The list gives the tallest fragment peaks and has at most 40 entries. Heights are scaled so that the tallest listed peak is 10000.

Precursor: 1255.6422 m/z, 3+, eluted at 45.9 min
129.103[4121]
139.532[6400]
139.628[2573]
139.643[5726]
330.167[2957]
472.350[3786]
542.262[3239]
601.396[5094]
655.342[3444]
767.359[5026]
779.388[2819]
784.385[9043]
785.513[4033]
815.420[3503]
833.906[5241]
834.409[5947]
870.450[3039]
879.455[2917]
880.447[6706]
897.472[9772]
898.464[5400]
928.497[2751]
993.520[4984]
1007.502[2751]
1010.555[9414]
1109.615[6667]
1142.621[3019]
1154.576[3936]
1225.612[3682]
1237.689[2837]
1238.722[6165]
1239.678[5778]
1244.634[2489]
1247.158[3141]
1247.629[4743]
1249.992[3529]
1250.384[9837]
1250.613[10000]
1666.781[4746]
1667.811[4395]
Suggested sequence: ISEEDLKITIDGENVTLDLPENTAFMQNLQM[Oxidation]VK, probability 0.50 or ISEEDLKITIDGENVTLDLPENTAFM[Oxidation]QNLQMVK, probability 0.40
Source protein: peptidylprolyl isomerase (slyD, Q6LZQ2); Species: Methanococcus maripaludis
Assigned peaks under the best match: 1007.502 [y8], 1154.576 [y9], 1225.612 [y10], 1666.781 [y14], 833.906 [y14++], 330.167 [b3], 815.420 [b7], 928.497 [b8], 1142.621 [b10], 779.388 [b14++], 879.455 [b16++], 129.103 [y1-H2O], 870.450 [b16-H2O++], 834.409 [y14++ 13C]

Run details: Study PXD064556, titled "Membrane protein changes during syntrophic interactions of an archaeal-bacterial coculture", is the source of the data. Species listed for the study: Nitratidesulfovibrio vulgaris str. Hildenborough and Methanococcus maripaludis S2. Sample details: treatment: monoculture; material: whole cells; medium: CCMA medium, anaerobic, 37 °C; time: stationary phase. Digestion protease: trypsin. The peptide ions were fragmented by HCD; the mass spectrometer was Orbitrap Exploris 480.